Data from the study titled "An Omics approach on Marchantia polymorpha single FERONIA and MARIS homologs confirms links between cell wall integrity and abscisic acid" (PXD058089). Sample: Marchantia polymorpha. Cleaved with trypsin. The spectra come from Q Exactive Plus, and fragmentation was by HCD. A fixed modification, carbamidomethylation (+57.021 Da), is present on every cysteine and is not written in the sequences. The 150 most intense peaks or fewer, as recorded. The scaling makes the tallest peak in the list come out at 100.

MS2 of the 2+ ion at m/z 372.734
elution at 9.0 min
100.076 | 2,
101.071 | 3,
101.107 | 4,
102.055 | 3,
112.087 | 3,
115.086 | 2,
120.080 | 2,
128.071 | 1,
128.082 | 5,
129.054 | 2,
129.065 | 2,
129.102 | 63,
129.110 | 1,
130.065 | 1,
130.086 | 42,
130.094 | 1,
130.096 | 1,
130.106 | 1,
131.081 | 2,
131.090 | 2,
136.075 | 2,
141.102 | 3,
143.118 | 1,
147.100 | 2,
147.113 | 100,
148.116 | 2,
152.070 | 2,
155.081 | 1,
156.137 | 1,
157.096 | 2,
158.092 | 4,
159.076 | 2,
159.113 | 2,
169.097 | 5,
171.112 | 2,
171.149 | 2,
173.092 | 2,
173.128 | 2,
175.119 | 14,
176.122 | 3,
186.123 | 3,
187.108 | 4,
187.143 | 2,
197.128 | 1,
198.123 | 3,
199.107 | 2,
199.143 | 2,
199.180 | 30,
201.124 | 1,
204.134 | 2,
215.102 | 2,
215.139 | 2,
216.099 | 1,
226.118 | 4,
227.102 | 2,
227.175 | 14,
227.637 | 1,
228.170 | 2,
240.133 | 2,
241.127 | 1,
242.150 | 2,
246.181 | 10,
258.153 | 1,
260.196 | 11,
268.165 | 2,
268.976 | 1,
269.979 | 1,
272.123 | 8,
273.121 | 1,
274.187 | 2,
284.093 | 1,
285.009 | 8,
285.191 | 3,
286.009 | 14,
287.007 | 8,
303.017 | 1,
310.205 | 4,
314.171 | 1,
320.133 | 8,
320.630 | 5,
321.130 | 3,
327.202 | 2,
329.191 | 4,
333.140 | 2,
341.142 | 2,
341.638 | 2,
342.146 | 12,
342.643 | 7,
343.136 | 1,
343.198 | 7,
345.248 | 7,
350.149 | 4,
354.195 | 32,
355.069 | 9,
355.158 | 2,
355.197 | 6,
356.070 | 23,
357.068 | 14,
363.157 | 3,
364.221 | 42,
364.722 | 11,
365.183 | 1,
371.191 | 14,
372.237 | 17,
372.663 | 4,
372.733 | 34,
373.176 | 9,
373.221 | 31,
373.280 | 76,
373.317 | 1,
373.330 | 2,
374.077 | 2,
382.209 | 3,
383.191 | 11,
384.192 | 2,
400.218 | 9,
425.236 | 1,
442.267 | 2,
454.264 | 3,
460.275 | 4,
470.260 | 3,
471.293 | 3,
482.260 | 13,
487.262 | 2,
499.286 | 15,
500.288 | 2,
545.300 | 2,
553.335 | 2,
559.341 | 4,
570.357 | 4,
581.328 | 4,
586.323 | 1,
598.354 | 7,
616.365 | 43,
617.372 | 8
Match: KGVDVVK, 99%
Modified residues: none; Formula: C33H61N9O10; Matched intensity: 50%; Bond coverage: 6 of 6; Neutral mass: 743.453 Da
Fragment matches: y1 +K 147.11, y2 +V 246.18, y3 +V 345.25, y4 +D 460.28, y5 +V 559.34, y6 +G 616.37, b2 +KG 186.12, b3 +V 285.19, b4 +D 400.22, b5 +V 499.29, b6 +V 598.35, y1-H2O 129.10, y1-NH3 130.09, y2-H2O 228.17, y4-H2O 442.27, b2-NH3 169.10, b3-NH3 268.17, b4-H2O 382.21, b4-NH3 383.19, b5-NH3 482.26, b6-NH3 581.33, a1 101.11, a5 471.29, a6 570.36, p-NH3²⁺ 364.22, p²⁺ 372.73, internal-GV 157.10, internal-VV-CO 171.15, internal-VD-CO 187.11, internal-VV 199.14, internal-VD 215.10, internal-GVD 272.12, internal-VDV 314.17, internal-GVDV 371.19, y1 isotope 148.12, p-NH3²⁺ isotope 364.72, b4-NH3 isotope 384.19, b5 isotope 500.29, y6 isotope 617.37